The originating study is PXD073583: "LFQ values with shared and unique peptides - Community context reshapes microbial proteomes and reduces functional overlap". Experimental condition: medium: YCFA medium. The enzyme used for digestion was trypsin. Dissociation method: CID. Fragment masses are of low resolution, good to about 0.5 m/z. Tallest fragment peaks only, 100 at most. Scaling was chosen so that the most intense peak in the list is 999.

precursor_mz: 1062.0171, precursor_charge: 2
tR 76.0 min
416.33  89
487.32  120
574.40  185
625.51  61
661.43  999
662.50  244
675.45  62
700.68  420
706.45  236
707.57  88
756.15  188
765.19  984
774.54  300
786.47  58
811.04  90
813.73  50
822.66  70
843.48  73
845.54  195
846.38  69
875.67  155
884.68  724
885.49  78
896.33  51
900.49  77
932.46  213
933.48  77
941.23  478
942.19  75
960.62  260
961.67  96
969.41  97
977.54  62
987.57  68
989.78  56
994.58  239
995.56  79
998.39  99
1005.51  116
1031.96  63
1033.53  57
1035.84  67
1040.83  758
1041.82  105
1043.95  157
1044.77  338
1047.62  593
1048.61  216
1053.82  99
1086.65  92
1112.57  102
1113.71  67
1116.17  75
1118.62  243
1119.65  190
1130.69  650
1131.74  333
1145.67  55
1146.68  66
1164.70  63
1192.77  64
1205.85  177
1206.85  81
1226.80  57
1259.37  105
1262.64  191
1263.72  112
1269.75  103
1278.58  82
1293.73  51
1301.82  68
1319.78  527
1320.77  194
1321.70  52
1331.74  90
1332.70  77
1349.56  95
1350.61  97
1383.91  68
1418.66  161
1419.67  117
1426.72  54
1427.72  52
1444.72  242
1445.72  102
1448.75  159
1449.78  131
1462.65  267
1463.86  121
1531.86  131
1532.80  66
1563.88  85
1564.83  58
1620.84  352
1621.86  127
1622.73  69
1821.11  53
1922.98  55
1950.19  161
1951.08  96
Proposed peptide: ELLFGDEGGSASDAISSALQR
Confidence in the match: firm
Modifications: none
Share of listed intensity explained: 52%
Bond coverage: 17 of 20
Order taken from the database: E1-L2, G9-S10, Q20-R21
Fragment ions:
| m/z | ion |
|---|---|
| 416.33 | y3 |
| 487.32 | y4 |
| 574.40 | y5 |
| 661.43 | y6 |
| 662.50 | y6 iso1 |
| 675.45 | b6 |
| 774.54 | y7 |
| 786.47 | b7-18 |
| 811.04 | y17^2 |
| 843.48 | b8-18 |
| 845.54 | y8 |
| 846.38 | y8 iso1 |
| 884.68 | y18^2 |
| 900.49 | b9-18 |
| 941.23 | y19^2 |
| 960.62 | y9 |
| 961.67 | y9 iso1 |
| 977.54 | a10 |
| 987.57 | b10-18 |
| 1005.51 | b10 |
| 1047.62 | y10 |
| 1048.61 | y10 iso1 |
| 1118.62 | y11 |
| 1119.65 | y11 iso1 |
| 1145.67 | b12-18 |
| 1262.64 | y13 |
| 1263.72 | y13 iso1 |
| 1278.58 | b13 |
| 1301.82 | y14-18 |
| 1319.78 | y14 |
| 1320.77 | y14 iso1 |
| 1331.74 | b14-18 |
| 1332.70 | b14-18 iso1 |
| 1349.56 | b14 |
| 1350.61 | b14 iso1 |
| 1444.72 | b15-18 |
| 1445.72 | b15-18 iso1 |
| 1448.75 | y15 |
| 1449.78 | y15 iso1 |
| 1462.65 | b15 |
| 1563.88 | y16 |
| 1564.83 | y16 iso1 |
| 1620.84 | y17 |
| 1621.86 | y17 iso1 |
| 1821.11 | b19 |